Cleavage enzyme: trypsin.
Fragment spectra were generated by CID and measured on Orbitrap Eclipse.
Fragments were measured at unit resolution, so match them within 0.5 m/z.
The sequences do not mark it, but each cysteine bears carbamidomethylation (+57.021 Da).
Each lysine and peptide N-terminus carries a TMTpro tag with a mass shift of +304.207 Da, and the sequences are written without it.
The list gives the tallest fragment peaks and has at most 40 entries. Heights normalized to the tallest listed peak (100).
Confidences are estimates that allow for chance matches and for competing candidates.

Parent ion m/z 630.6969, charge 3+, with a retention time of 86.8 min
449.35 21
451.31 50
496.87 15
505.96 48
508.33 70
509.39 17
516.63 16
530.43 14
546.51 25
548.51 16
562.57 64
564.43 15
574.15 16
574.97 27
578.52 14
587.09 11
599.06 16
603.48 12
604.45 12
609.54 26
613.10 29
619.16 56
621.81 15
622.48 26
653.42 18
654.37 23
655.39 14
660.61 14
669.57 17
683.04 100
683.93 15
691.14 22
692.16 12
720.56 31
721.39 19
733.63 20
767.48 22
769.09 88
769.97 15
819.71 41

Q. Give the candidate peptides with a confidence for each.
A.
1) HDLINLLITQATPH	85%

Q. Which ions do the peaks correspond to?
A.
mz,ion
654.37,y6
767.48,y7
449.35,b5++
505.96,b6++
562.57,b7++
619.16,b8++
669.57,b9++
733.63,b10++
769.09,b11++
819.71,b12++

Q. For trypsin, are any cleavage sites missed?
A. The peptide contains none.